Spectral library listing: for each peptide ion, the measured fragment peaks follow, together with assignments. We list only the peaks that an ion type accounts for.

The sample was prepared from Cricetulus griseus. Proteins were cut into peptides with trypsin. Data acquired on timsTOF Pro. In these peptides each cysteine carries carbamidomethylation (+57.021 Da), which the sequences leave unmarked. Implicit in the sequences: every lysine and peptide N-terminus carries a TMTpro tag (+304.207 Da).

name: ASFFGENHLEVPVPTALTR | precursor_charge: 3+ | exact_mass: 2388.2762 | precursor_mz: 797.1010
110.072 (83) imm. H
120.081 (52) imm. F
169.134 (28) int(VP-CO)
175.120 (20) y1
197.129 (12) int(VP)
610.357 (5) b3
658.385 (19) y6
666.884 (6) y12^2
757.423 (14) b4
814.441 (11) b5
837.483 (5) y8-NH3
854.507 (100) y8
943.479 (16) b6
953.577 (21) y9
1057.527 (39) b7
1082.619 (29) y10
1166.594 (24) a8
1194.593 (60) b8
1195.706 (11) y11
1419.685 (10) b10-NH3
1436.708 (74) b10
1507.781 (11) a11
1535.780 (43) b11
1731.914 (10) b13
2389.291 (62) p
Reliability: very strong, 99%

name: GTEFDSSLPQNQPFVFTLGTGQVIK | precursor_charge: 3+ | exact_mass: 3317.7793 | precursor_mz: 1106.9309
101.071 (9) imm. Q
120.082 (30) imm. F
226.118 (6) int(PQ)
245.129 (6) int(PF)
451.319 (16) y1
468.219 (19) int(PQNQ)
564.402 (42) y2
574.307 (7) b3-H2O
592.322 (10) b3
663.470 (11) y3
739.391 (8) b4
791.530 (10) y4
836.416 (5) b5-H2O
847.012 (7) y13-H2O^2
848.549 (29) y5
949.597 (14) y6
1006.624 (63) y7
1010.474 (6) b7-H2O
1028.490 (19) b7
1123.563 (9) b8-H2O
1141.569 (100) b8
1220.755 (6) y9
1608.780 (87) b12
1711.002 (18) y13
1839.068 (5) y14
1951.967 (34) b15
2178.214 (58) y17
Reliability: very strong, 99%

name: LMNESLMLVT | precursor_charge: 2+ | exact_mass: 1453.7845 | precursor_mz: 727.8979
104.054 (16) imm. M
219.135 (5) y2
418.300 (20) b1
549.339 (21) b2
663.380 (31) b3
792.425 (24) b4
861.443 (100) b5-H2O
879.455 (81) b5
964.541 (10) a6
974.526 (13) b6-H2O
992.540 (66) b6
1123.581 (23) b7
1236.657 (3) b8
Reliability: very strong, 99%